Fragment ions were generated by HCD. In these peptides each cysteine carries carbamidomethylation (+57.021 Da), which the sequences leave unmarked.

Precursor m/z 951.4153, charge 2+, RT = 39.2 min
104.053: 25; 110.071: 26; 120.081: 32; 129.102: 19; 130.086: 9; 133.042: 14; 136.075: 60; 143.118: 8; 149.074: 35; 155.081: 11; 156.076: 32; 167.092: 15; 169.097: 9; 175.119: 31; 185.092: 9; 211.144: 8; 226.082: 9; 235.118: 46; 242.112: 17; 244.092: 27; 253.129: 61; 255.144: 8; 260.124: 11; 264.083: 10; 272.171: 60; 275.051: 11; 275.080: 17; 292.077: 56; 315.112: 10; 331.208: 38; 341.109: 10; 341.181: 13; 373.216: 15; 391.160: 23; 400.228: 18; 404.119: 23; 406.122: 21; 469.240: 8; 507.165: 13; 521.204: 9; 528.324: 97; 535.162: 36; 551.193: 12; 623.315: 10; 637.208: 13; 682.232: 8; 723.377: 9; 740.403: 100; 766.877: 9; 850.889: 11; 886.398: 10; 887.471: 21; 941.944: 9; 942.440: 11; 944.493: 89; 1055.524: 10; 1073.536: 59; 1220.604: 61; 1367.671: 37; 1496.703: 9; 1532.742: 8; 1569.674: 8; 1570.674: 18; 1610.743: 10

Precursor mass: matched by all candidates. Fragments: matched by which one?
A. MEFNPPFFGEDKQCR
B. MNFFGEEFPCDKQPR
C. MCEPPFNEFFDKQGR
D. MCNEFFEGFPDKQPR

It's D: MCNEFFEGFPDKQPR.

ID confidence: 0.99
Explained peaks: M immonium = 104.053, F immonium = 120.081, C(cam) immonium = 133.042, y(1) = 175.119, internal-NE-H2O = 226.082, internal-NE = 244.092, y(2)-NH3 = 255.144, a(2) = 264.083, y(2) = 272.171, internal-CN = 275.080, b(2) = 292.077, internal-PDK = 341.181, internal-NEF = 391.160, y(3) = 400.228, internal-CNE = 404.119, b(3) = 406.122, internal-PDKQ = 469.240, a(4) = 507.165, y(4) = 528.324, b(4) = 535.162, internal-CNEF = 551.193, b(5) = 682.232, y(6)-NH3 = 723.377, y(6) = 740.403, y(7) = 887.471, y(8) = 944.493, y(9)-H2O = 1055.524, y(9) = 1073.536, y(10) = 1220.604, y(11) = 1367.671, y(12) = 1496.703, y(13) = 1610.743